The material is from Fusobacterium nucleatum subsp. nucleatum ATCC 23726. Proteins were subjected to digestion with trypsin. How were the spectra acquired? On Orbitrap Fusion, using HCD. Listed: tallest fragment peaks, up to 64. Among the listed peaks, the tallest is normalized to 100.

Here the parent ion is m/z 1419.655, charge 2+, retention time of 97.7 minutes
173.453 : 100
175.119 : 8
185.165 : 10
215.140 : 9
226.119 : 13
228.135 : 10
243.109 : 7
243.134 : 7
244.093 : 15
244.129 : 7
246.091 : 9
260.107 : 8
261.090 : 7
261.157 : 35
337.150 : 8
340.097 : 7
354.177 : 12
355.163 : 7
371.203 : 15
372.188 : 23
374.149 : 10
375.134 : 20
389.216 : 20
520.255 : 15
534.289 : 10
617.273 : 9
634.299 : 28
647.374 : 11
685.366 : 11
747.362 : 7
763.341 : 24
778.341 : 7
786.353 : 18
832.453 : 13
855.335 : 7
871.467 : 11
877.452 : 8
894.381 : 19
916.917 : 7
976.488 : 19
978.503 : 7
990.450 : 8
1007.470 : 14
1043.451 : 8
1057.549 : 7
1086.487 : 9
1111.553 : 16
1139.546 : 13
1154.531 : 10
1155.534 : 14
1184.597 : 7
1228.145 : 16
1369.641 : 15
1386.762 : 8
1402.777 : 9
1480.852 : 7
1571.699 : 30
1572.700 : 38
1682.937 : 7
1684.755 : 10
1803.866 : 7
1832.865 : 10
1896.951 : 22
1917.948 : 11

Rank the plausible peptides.
VINSDRYQYTESDIFLMENMQNK [secure]

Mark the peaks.
185.165 a2
244.129 y2-NH3
261.157 y2
371.203 y3-H2O
372.188 y3-NH3
374.149 int. NMQ
375.134 int. MEN
389.216 y3
520.255 y4
617.273 y5-NH3
634.299 y5
685.366 b6
763.341 y6
786.353 b13++
894.381 y7
976.488 b8
990.450 y8-NH3
1007.470 y8
1111.553 a9
1139.546 b9
1154.531 y9
1155.534 y18++
1369.641 b11
1571.699 b13
1572.700 b13 iso1

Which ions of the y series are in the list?
y2, y3, y4, y5, y6, y7, y8, y9 and y18.

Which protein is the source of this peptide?
Nicotinate phosphoribosyltransferase (pncB, D5RBZ8), residues 13 to 35.